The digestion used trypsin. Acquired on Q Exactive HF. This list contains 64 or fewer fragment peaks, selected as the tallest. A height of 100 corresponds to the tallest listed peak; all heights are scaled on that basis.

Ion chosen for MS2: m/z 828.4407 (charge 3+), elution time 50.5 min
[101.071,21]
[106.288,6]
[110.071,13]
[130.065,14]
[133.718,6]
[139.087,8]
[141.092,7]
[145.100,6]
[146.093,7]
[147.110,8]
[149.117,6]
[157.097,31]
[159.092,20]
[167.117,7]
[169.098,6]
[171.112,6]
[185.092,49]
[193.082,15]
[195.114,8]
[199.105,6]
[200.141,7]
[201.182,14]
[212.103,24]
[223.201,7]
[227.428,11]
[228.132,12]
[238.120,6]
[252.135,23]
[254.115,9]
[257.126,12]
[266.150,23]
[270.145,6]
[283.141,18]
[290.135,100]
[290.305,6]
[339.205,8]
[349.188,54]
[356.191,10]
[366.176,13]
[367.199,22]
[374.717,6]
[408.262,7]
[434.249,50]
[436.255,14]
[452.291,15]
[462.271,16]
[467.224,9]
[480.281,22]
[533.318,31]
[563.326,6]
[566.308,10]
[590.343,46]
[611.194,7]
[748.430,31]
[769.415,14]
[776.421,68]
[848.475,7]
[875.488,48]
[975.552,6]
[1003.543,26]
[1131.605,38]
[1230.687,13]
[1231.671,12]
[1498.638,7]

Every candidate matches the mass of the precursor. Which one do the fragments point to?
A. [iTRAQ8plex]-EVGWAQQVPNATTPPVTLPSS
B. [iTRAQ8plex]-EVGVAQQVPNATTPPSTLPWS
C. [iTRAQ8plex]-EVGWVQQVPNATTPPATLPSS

(C)
Matched b and y ions per candidate: 6 for A, 3 for B and 11 for C.

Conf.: confident
Identified fragments: immonium Q (101.071) | internal VG (157.097) | immonium W (159.092) | internal PP-CO (167.117) | internal PA (169.098) | internal TP-CO (171.112) | internal PS (185.092) | y2 (193.082) | internal PP (195.114) | internal TP (199.105) | internal VQ-CO (200.141) | internal PN (212.103) | internal VQ (228.132) | internal PAT-H2O (252.135) | internal QQ (257.126) | internal PPA (266.150) | internal PAT (270.145) | internal PNA (283.141) | y3 (290.135) | internal VQQ (356.191) | internal TPPA (367.199) | b1 (434.249) | internal PPATL (480.281) | b2 (533.318) | b3 (590.343) | a4 (748.430) | y8 (769.415) | b4 (776.421) | b5 (875.488) | a6 (975.552) | b6 (1003.543) | b7 (1131.605) | b8 (1230.687)